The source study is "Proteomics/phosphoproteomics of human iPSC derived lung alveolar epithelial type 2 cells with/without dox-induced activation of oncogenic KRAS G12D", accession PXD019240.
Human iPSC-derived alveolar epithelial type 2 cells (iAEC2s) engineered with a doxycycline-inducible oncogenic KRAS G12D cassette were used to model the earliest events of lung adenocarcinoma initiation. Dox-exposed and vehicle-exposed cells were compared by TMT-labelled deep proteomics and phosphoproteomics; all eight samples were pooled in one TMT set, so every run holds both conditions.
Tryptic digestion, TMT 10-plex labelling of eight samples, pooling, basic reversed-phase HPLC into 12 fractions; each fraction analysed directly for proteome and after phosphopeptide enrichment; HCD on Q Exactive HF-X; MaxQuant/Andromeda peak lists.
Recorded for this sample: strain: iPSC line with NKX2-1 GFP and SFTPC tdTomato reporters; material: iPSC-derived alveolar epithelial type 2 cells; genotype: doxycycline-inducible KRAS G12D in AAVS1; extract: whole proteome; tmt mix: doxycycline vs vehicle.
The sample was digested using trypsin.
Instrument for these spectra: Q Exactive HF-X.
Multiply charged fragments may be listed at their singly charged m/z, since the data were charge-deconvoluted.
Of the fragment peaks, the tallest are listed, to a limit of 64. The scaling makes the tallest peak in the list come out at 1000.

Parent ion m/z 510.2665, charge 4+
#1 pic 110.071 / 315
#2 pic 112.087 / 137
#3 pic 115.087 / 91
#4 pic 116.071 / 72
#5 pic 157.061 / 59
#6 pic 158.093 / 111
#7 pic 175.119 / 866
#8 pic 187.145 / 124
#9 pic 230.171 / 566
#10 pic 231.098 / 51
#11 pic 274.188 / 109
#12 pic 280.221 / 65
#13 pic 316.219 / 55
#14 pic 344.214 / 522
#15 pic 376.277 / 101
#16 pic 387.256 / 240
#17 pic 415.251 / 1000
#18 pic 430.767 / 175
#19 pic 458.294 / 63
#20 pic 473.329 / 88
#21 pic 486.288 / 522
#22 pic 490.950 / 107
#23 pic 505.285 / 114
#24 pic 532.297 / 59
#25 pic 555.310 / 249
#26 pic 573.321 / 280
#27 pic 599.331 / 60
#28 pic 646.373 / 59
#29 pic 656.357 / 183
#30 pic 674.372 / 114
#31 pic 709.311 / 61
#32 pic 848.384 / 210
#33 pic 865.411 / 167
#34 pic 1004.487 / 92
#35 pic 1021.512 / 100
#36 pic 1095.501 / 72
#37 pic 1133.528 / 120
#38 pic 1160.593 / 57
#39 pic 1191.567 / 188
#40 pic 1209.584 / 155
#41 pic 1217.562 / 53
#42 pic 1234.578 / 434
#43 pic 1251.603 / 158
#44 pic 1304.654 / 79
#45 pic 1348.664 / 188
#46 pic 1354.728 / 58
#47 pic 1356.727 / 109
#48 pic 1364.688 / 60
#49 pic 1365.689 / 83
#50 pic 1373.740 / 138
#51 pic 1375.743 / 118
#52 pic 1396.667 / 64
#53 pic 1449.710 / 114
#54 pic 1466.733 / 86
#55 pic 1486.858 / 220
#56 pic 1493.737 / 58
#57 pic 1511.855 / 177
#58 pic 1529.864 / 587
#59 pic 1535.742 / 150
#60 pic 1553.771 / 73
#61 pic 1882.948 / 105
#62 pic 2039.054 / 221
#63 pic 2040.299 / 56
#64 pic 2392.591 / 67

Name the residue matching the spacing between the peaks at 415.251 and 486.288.
The difference is 71.037, which corresponds to alanine (A), residue mass 71.037.

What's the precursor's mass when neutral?
Neutral mass = 4 × (m/z − 1.00728) = 2037.037 Da.

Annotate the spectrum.
112.09 [R-17 immonium], 158.09 [y1-17], 175.12 [y1], 230.17 [intact tag], 231.10 [int. TE], 316.22 [a1], 344.21 [b1], 387.26 [a2], 415.25 [b2], 458.29 [a3], 486.29 [b3], 555.31 [b4-18], 573.32 [b4], 646.37 [a5], 656.36 [b5-18], 674.37 [b5], 848.38 [y6-17], 865.41 [y6], 1004.49 [y7-17], 1021.51 [y7], 1133.53 [y8-17], 1234.58 [y9-17], 1251.60 [y9], 1364.69 [y10], 1365.69 [y10+i], 1535.74 [y12-17]

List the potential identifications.
[TMT6plex]-NAASTLTERPC[Carbamidomethyl]YNRR (99%)

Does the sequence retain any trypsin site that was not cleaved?
It contains 1, located after R14.